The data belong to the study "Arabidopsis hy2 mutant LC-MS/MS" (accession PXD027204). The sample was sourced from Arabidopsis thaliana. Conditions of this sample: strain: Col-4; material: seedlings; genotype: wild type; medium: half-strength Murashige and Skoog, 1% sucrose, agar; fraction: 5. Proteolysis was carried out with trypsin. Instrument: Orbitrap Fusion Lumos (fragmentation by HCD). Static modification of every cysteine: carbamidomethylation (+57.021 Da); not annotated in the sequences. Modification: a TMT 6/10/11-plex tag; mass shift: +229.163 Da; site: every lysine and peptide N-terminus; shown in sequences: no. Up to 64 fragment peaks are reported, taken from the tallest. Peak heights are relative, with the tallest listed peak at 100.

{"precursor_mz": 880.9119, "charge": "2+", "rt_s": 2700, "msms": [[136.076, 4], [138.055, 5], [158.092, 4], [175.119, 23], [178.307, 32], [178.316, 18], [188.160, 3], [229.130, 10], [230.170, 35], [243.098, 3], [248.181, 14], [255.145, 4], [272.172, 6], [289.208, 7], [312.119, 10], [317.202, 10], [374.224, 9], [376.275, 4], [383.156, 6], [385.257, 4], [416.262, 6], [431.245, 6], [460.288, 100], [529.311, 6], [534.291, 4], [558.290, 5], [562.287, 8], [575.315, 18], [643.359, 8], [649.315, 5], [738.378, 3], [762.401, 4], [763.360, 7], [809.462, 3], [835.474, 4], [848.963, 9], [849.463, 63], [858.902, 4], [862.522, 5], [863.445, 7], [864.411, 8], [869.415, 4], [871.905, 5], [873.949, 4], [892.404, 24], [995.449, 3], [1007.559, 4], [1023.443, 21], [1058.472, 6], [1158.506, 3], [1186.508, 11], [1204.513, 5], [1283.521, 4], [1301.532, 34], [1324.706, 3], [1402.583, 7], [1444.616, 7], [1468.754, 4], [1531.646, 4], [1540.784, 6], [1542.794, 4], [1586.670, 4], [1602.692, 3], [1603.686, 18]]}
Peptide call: SGGMSNEMYN(+0.98)TIAR
Confidence: near certain
Next best: none in contention
Elemental formula: C69[13C]4H118N19[15N]O26S2; Neutral mass: 1759.809 Da
Fragment assignments: 460.288 = y4 | 230.170 = cleaved tag | 1301.532 = b10 | 892.404 = b7 | 175.119 = y1 | 1023.443 = b8 | 575.315 = y5 | 1186.508 = b9 | 317.202 = b1 | 229.130 = y2-NH3 | 374.224 = b2 | 864.411 = a7 | 562.287 = b4 | 1402.583 = b11 | 1444.616 = y13 | 763.360 = b6 | 289.208 = a1 | 431.245 = b3 | 558.290 = y5-NH3 | 871.905 = p-H2O²⁺ | 649.315 = b5 | 136.076 = imm Y | 158.092 = y1-NH3 | 869.415 = y7 | 534.291 = a4 | 1283.521 = b10-H2O | 738.378 = y6 | 995.449 = a8 | 1158.506 = a9